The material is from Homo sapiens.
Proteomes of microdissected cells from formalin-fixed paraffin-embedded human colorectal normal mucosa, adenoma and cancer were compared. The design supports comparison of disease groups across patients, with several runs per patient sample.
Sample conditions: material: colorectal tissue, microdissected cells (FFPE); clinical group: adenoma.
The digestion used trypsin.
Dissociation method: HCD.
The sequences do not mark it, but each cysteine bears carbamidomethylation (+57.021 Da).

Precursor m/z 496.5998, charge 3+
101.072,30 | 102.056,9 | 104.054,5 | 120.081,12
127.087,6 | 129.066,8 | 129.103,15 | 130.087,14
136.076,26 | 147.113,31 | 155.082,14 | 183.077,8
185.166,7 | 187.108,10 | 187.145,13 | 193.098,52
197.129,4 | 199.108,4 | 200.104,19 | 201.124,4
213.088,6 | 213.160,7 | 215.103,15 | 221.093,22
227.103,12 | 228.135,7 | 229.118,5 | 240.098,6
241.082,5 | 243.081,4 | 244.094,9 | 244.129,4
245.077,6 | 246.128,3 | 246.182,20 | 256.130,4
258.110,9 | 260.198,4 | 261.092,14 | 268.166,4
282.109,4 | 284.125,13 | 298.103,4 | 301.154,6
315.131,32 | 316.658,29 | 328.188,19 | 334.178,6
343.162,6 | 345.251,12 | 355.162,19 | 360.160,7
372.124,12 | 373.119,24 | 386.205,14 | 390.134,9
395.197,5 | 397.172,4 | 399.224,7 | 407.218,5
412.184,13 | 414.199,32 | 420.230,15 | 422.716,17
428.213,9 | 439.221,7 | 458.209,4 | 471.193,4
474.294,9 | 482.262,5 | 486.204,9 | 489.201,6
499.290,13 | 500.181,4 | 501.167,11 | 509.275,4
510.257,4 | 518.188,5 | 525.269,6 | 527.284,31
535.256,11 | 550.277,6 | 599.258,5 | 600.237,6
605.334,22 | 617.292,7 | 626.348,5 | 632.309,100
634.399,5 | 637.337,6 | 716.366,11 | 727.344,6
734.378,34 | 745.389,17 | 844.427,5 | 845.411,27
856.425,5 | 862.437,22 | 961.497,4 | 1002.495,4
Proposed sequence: AQDVLVQEMEVVK
Estimated confidence: firm, 99%
Not ruled out: -
PTMs: none
Precursor error: +5.0 ppm
Explained intensity: 43%
Bond coverage: 11 of 12
Protein match: Cell division cycle 5-like protein (CDC5L, Q99459)
Residues: 632-644
Residues whose order the peaks leave open: A1-Q2
Peak assignments:
imm Q: 101.072
imm E: 102.056
imm M: 104.054
y1-H2O: 129.103
y1-NH3: 130.087
y1: 147.113
b2-NH3: 183.077
b2: 200.104
y2: 246.182
b3-NH3: 298.103
b3: 315.131
int(DVL): 328.188
int(QDV): 343.162
y3: 345.251
int(MEV): 360.160
int(EME-H2O): 372.124
a4: 386.205
int(EME): 390.134
b4-NH3: 397.172
b4: 414.199
y7-H2O++: 422.716
y4: 474.294
int(EMEV): 489.201
a5: 499.290
b5-H2O: 509.275
b5-NH3: 510.257
b5: 527.284
y5: 605.334
b6: 626.348
y6-H2O: 716.366
y6: 734.378
y7-H2O: 844.427
y7-NH3: 845.411
y7: 862.437
y8: 961.497